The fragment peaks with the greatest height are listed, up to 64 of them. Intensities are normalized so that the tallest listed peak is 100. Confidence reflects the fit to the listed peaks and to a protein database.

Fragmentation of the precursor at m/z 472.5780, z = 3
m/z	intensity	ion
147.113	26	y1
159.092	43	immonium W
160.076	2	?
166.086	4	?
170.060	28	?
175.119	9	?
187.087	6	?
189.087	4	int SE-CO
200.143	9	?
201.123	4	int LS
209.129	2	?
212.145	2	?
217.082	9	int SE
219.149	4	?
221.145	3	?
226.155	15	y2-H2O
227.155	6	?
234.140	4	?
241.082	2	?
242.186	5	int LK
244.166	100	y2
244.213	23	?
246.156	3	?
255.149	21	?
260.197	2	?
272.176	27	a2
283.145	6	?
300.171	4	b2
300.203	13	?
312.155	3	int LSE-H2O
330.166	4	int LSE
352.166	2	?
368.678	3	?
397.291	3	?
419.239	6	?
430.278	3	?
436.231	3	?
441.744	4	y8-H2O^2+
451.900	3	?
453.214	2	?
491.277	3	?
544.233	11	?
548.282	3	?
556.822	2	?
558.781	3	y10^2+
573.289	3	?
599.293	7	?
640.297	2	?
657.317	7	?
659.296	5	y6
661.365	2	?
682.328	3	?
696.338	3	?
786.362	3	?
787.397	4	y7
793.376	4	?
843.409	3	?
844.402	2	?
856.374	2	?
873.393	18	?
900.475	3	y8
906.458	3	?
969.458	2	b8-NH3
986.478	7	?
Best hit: WLSELKDNADPK
How sure: confident
Formula: C63H98N16O21 | Precursor mass error: +2.1 ppm | Explained intensity: 50% | Bond coverage: 6 of 11 | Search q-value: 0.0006 | Taxon: Entamoeba histolytica | Order taken from the database: W1-L2, S3-E4, D7-D10

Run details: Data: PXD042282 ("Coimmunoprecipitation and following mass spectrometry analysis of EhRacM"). organism=Entamoeba histolytica HM-1:IMSS. The digest was prepared with trypsin. Run on Orbitrap Fusion Lumos.